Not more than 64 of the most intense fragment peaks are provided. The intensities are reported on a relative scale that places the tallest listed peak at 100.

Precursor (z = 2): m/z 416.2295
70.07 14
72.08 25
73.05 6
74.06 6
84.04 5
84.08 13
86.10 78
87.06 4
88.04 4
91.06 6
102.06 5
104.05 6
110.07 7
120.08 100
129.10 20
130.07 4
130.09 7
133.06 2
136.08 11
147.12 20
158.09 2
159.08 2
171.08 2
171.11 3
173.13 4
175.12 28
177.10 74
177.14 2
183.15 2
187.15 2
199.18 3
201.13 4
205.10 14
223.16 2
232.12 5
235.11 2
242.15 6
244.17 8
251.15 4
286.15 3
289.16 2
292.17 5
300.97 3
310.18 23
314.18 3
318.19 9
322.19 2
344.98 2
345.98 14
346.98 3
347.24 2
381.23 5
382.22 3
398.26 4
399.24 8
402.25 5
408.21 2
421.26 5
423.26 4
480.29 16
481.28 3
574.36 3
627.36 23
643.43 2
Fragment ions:
m/z 84.08: imm. K-NH3
m/z 86.10: imm. L/I
m/z 120.08: imm. F
m/z 129.10: y1-H2O
m/z 130.09: y1-NH3
m/z 136.08: imm. Y
m/z 147.12: y1
m/z 171.11: int(GI)
m/z 177.10: a2
m/z 205.10: b2
m/z 310.18: y2
m/z 314.18: y5^2
m/z 423.26: y3
m/z 480.29: y4
m/z 627.36: y5
Ranking:
1. GFFGIYK	98%
PTMs: none
Molecular formula: C43H58N8O9
Precursor mass error: +14.1 ppm
Protein: Electrogenic aspartate/glutamate antiporter SLC25A13, mitochondrial (SLC25A13, Q9UJS0)
Location: 478-484
Species: Homo sapiens
Precursor neutral mass: 830.444 Da
Order not fixed by the main ion series: G1-F2

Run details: Organism: Homo sapiens. Enzyme: trypsin. Run on Q Exactive, fragmented with HCD.